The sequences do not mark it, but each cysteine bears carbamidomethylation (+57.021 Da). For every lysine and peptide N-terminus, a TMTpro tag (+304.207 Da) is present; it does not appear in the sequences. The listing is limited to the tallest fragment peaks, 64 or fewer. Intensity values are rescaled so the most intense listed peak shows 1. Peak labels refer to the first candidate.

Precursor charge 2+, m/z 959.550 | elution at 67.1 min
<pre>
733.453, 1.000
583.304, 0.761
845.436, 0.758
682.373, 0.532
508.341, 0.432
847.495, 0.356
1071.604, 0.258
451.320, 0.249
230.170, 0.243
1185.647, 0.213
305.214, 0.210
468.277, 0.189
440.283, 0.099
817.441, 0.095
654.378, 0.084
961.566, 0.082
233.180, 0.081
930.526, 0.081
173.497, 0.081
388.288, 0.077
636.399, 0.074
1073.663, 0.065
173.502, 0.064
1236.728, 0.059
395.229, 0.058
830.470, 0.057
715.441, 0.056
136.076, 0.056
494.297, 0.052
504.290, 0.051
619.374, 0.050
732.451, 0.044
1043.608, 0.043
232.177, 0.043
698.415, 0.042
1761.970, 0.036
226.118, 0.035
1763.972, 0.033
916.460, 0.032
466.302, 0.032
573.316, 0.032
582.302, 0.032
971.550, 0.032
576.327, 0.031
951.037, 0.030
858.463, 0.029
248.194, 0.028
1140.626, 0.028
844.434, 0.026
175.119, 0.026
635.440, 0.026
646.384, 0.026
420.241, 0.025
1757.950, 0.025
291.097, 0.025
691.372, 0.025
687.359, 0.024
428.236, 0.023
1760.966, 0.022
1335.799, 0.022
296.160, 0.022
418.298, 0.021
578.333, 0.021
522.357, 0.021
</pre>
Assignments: y1 +K at 451.32 | y2 +G at 508.34 | y3 +Q at 636.40 | y4 +P at 733.45 | y5 +N at 847.50 | y7 +LI at 1073.66 | y8 +Y at 1236.73 | y9 +V at 1335.80 | b1 +Y at 468.28 | b2 +D at 583.30 | b3 +V at 682.37 | b4 +Y at 845.44 | b6 +LI at 1071.60 | b7 +N at 1185.65 | y3-NH3 at 619.37 | y4-H2O at 715.44 | y5-NH3 at 830.47 | a1 at 440.28 | a3 at 654.38 | a4 at 817.44 | a6 at 1043.61 | prec-NH3^2 at 951.04 | internal-PQ at 226.12 | Imm-Y at 136.08 | intact tag at 305.21
Hits: {"YDVYLINPQGK": "99%"}
Mods: only the fixed ones
Calculated mass: 1917.0857 Da
Intensity explained: 77%
Bond coverage: 9 of 10
Protein's organism: Rattus norvegicus
Stretches of unproven order: none

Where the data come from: The sample material stems from Rattus norvegicus. Conditions of this sample: material: whole brain. The enzyme used for digestion was trypsin. Instrument and fragmentation method: Orbitrap Fusion, HCD.